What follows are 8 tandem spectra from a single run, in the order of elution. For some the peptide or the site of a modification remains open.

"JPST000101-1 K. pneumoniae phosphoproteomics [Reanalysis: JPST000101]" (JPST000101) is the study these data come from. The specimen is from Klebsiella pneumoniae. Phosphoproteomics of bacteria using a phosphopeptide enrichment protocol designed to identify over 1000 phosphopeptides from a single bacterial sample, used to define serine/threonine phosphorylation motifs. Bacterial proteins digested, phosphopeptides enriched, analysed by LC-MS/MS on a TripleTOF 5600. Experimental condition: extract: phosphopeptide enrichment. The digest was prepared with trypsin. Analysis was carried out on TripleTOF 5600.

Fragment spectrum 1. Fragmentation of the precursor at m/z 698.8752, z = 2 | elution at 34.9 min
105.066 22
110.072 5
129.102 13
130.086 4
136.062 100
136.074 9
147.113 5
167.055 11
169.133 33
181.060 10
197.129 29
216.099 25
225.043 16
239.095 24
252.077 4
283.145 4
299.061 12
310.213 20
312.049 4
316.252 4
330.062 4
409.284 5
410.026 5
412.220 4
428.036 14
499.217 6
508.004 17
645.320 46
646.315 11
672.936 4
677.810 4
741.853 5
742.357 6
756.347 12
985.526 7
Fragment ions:
147.113 → y1 +K
645.320 → y6
985.526 → y9 +LVQ
216.099 → b2 +SQ
412.220 → b4 +PV
129.102 → y1-H2O
130.086 → y1-NH3
756.347 → y7-NH3
310.213 → internal-PVL
499.217 → internal-PGQTD
Likeliest peptide: SQPVLVQPGQTDK [probable]
Modified residues: none
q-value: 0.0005
Source protein: Membrane protein insertase YidC (yidC, A6TG08)
Neutral mass: 1395.736 Da

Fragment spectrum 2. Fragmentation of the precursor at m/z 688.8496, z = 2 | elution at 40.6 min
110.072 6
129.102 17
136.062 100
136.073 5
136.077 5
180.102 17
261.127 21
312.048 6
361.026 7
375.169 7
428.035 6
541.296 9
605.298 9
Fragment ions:
605.298 → y5
261.127 → b2 +IM(+15.99)
375.169 → b3 +N
129.102 → y1-H2O
541.296 → y5-CH4SO
Likeliest peptide: IM(+15.99)NVLGQPVDM(+15.99)K [probable]
Modified residues: oxidation on M2 and oxidation on M11
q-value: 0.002
Source protein: ATP synthase subunit beta (atpD, A6TG36)
Neutral mass: 1375.685 Da

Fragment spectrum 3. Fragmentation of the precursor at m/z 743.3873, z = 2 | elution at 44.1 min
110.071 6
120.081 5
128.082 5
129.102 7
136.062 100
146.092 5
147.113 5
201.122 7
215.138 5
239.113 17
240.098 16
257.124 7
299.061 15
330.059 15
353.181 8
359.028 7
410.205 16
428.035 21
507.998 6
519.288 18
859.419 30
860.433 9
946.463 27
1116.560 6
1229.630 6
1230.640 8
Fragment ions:
519.288 → y5
859.419 → y8 +PQD
946.463 → y9 +S
1116.560 → y11 +GL
1229.630 → y12 +L
257.124 → b2 +QQ
239.113 → b2-H2O
240.098 → b2-NH3
353.181 → b3-NH3
410.205 → b4-NH3
201.122 → internal-LS
1230.640 → y12 iso1
Likeliest peptide: QQLGLSPQDSLGSR [probable]
Modified residues: none
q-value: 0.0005
Source protein: Penicillin-binding protein activator LpoB (lpoB, A6T7G4)
Neutral mass: 1484.760 Da

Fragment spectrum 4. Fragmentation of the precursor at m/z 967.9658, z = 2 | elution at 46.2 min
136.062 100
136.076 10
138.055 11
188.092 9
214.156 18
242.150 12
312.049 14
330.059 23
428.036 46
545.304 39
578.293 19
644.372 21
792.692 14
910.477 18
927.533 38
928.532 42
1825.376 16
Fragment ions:
545.304 → y5
644.372 → y6 +V
927.533 → y9 +PSV
242.150 → b2 +QI
214.156 → a2
928.532 → y9 iso1
Likeliest peptide: QIVS(+79.97)NAGEEPSVVANNVK [possible]
Neutral mass: 1933.917 Da

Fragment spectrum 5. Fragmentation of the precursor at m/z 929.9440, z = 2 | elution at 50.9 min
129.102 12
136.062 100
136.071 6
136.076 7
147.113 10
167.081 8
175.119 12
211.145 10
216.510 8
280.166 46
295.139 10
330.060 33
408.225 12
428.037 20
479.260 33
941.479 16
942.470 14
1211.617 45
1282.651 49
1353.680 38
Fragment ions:
175.119 → y1 +R
941.479 → y8
1211.617 → y11 +GNV
1282.651 → y12 +A
1353.680 → y13 +A
295.139 → b4-H3PO4
408.225 → b5-H3PO4
479.260 → b6-H3PO4
211.145 → internal-PL
Likeliest peptide: GAS(+79.97)PLAAGNVTNDLSHVR [probable]
Modified residues: phosphorylation on S3
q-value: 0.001
Neutral mass: 1857.873 Da

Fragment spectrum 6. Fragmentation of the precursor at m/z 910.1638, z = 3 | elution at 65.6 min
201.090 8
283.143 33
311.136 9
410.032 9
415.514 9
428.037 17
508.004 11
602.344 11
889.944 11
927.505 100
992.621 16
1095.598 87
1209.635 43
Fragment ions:
602.344 → y4
927.505 → y7 +PVE
1095.598 → y9 +PA
1209.635 → y10 +N
992.621 → b10
201.090 → internal-EA
283.143 → internal-NPA
Likeliest peptide: KPAAVILEAVQGEGGVNPAPVEWLQR [possible]
Neutral mass: 2727.470 Da

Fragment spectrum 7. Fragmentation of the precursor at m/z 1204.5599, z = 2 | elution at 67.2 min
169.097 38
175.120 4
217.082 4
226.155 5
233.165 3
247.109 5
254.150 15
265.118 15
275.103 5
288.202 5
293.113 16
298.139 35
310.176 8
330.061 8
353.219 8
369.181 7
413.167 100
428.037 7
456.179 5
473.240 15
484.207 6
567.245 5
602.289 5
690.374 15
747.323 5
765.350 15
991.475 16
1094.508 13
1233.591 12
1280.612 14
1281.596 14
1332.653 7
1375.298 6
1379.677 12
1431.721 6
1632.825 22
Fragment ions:
310.176 → y2 +YK
473.240 → y3 +Y
602.289 → y4 +E
765.350 → y5 +Y
1094.508 → y8 +SEI
1280.612 → y10 +SV
1379.677 → y11 +V
1632.825 → y14 +PGV
293.113 → b2 +EY
275.103 → b2-H2O
265.118 → a2
254.150 → internal-PGV
298.139 → internal-PAE
353.219 → internal-PGVV
369.181 → internal-APAE
413.167 → internal-PAED
456.179 → internal-YEY
567.245 → internal-PAEDPG
Likeliest peptide: EYAPAEDPGVVSVSEIYEYYK [probable]
Modified residues: none
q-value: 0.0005
Neutral mass: 2407.105 Da

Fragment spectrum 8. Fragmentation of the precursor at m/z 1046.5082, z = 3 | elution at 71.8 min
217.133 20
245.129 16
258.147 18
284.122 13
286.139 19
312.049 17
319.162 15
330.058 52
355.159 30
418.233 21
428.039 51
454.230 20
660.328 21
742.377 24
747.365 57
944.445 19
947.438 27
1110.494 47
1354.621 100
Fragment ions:
319.162 → y3 +GDK
418.233 → y4 +V
660.328 → y7 +GGQ
747.365 → y8 +S
947.438 → y10 +AE
1110.494 → y11 +Y
1354.621 → y13 +PF
286.139 → b3 +AVD
944.445 → b10
355.159 → b4-H2O
454.230 → b5-H2O
258.147 → a3
217.133 → internal-PF-CO
245.129 → internal-PF
Likeliest peptide: AVDSVSAGQEAVVILDQTPFYAESGGQVGDK [probable]
Modified residues: none
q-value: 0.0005
Source protein: Alanine--tRNA ligase (alaS, A6TCV9)
Neutral mass: 3136.503 Da